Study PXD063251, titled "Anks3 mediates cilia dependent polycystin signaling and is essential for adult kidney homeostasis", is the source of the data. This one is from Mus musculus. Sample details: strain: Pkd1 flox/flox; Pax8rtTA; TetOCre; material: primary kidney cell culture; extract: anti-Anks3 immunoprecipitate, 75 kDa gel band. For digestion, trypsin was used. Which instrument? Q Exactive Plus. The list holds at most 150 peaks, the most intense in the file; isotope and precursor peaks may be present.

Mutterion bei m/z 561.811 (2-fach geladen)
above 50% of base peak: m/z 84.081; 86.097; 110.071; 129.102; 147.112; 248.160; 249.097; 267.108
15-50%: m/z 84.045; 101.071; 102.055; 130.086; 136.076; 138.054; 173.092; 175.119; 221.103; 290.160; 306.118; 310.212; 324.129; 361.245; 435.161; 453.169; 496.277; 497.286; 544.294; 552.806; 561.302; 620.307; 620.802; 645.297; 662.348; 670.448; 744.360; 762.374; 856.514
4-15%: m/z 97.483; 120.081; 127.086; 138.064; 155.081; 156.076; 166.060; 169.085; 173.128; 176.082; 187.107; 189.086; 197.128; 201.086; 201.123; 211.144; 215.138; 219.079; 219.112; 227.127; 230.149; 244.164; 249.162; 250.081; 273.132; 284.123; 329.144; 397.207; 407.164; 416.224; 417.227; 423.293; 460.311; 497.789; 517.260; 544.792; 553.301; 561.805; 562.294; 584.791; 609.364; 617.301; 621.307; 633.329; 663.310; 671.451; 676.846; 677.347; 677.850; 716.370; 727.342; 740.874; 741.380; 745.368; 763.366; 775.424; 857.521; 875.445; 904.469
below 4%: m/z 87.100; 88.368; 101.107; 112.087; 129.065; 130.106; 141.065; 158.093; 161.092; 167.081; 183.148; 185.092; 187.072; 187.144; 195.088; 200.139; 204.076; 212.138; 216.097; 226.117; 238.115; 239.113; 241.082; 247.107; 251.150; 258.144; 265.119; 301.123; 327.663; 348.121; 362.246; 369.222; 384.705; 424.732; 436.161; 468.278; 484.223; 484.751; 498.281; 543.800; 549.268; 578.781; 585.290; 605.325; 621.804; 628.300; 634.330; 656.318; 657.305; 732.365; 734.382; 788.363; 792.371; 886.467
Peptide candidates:
#1 EHGEPLVITK - 0.99
Modified residues: none | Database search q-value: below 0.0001 | From protein: Protein Shroom2 (Shroom2, A2ALU4) | Residues: 46-55 | Species: Mus musculus | Measured neutral mass: 1121.607 Da
Fragment annotation: 84.045 = imm E-18, 84.081 = imm K-17, 86.097 = imm L/I, 87.100 = imm L/I+i, 101.107 = imm K, 102.055 = a1, 110.071 = imm H, 129.102 = y1-18, 130.086 = y1-17, 130.106 = y1-18+i, 147.112 = y1, 183.148 = int. PL-28, 187.072 = int. GE, 187.144 = int. IT-28, 195.088 = int. HG, 197.128 = int. IT-18, 211.144 = int. PL, 215.138 = int. IT, 230.149 = y2-18, 239.113 = a2, 248.160 = y2, 249.097 = b2-18, 249.162 = y2+i, 267.108 = b2, 284.123 = int. GEP, 306.118 = b3-18, 310.212 = int. PLV, 324.129 = b3, 361.245 = y3, 362.246 = y3+i, 397.207 = int. GEPL, 423.293 = int. PLVI, 435.161 = b4-18, 436.161 = b4-18+i, 453.169 = b4, 460.311 = y4, 497.286 = y9^2, 497.789 = y9^2+i, 552.806 = precursor-18^2, 645.297 = b6-18, 663.310 = b6, 670.448 = y6, 671.451 = y6+i, 734.382 = a7, 744.360 = b7-18, 745.368 = b7-18+i, 762.374 = b7, 856.514 = y8, 857.521 = y8+i